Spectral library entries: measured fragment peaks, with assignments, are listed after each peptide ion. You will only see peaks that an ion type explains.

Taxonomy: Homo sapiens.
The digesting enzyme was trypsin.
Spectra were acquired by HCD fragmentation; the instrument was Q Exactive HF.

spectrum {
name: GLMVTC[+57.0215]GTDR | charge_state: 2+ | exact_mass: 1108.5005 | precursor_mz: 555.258
MZ | intensity | Ion
133.043 | 3 | imm C(cam)
143.118 | 33 | a2
157.108 | 2 | y1-H2O
158.092 | 3 | y1-NH3
171.113 | 21 | b2
173.128 | 3 | int. VT-CO
175.119 | 32 | y1
183.113 | 2 | int. VT-H2O
201.123 | 8 | int. VT
203.121 | 24 | int. MV-CO
231.116 | 7 | int. MV
262.085 | 2 | int. TC[+57.0215]
272.136 | 2 | y2-H2O
273.119 | 2 | y2-NH3
290.146 | 6 | y2
302.153 | 27 | b3
304.627 | 2 | y5++
319.106 | 2 | int. TC[+57.0215]G
332.163 | 2 | int. MVT
346.145 | 2 | y6-H2O++
355.149 | 4 | y6++
373.227 | 2 | a4
391.194 | 2 | y3
395.678 | 2 | y7-H2O++
401.222 | 1 | b4
431.188 | 1 | y4-NH3
448.215 | 16 | y4
461.200 | 3 | y8-H2O++
546.252 | 2 | parent-H2O++
591.219 | 3 | y5-NH3
608.246 | 27 | y5
691.281 | 3 | y6-H2O
692.268 | 3 | y6-NH3
709.293 | 100 | y6
790.350 | 3 | y7-H2O
808.361 | 53 | y7
921.390 | 1 | y8-H2O
939.401 | 28 | y8
}
ID confidence: very high